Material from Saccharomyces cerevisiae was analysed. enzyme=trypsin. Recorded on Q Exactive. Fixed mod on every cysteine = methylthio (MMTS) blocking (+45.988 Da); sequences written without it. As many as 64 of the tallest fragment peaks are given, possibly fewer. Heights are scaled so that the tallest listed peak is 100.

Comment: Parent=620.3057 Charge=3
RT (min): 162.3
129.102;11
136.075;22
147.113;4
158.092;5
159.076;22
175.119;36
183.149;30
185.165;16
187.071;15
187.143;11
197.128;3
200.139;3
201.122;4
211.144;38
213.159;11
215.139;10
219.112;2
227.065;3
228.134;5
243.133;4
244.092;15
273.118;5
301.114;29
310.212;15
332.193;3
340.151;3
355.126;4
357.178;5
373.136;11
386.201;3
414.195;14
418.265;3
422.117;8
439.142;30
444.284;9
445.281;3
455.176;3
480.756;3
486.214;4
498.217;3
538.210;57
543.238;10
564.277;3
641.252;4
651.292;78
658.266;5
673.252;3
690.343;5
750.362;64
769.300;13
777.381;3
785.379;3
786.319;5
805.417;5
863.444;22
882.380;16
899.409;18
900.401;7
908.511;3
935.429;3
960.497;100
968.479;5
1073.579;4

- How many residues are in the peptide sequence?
  Residue count: 16.

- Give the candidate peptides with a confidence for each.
  DANLEDQLPLVIVCDR
Chance of being right: 99%
Alternatives: none close

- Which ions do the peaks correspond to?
  175.119 is y1, 439.142 is y3, 538.210 is y4, 651.292 is y5, 750.362 is y6, 863.444 is y7, 960.497 is y8, 480.756 is y8 2+, 1073.579 is y9, 187.071 is b2, 301.114 is b3, 414.195 is b4, 543.238 is b5, 658.266 is b6, 786.319 is b7, 899.409 is b8, 158.092 is y1-NH3, 422.117 is y3-NH3, 769.300 is b7-NH3, 882.380 is b8-NH3, 159.076 is a2, 273.118 is a3, 386.201 is a4, 183.149 is internal LP-CO, 185.165 is internal LV-CO, 200.139 is internal NL-CO, 211.144 is internal LP, 213.159 is internal LV, 215.139 is internal LE-CO, 228.134 is internal NL, 243.133 is internal LE, 244.092 is internal DQ, 310.212 is internal PLV, 355.126 is internal EDQ-H2O, 357.178 is internal NLE, 373.136 is internal EDQ, 486.214 is internal LEDQ

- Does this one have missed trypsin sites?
  No missed cleavages.